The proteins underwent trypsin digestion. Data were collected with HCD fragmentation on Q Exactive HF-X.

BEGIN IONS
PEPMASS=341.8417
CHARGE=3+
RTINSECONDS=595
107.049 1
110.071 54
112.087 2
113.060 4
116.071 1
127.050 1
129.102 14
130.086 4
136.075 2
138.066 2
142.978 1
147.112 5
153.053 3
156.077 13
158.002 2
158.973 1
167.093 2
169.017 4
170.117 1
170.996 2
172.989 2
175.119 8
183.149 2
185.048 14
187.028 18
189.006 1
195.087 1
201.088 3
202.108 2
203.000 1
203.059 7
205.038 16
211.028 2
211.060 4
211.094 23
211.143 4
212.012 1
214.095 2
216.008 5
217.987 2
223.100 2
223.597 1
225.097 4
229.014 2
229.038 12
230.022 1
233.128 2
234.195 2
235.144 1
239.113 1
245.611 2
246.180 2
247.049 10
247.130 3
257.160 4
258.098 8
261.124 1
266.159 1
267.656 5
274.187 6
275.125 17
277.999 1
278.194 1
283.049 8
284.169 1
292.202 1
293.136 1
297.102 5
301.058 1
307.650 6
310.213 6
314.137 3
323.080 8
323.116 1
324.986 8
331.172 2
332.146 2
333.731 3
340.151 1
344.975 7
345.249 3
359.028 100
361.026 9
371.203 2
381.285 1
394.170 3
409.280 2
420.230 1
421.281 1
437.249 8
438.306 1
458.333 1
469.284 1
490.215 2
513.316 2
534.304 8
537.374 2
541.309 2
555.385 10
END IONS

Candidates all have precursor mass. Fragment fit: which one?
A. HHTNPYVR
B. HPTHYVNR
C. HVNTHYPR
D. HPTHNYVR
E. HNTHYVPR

Result: A, HHTNPYVR.

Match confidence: confident
Annotated peaks: 110.071: imm(H), 275.125: b2, 175.119: y1, 534.304: y4, 437.249: y3, 274.187: y2, 267.656: y4++, 257.160: y2-NH3, 247.130: a2, 490.215: b4, 136.075: imm(Y), 138.066: b2++, 245.611: b4++, 112.087: imm(R-NH3)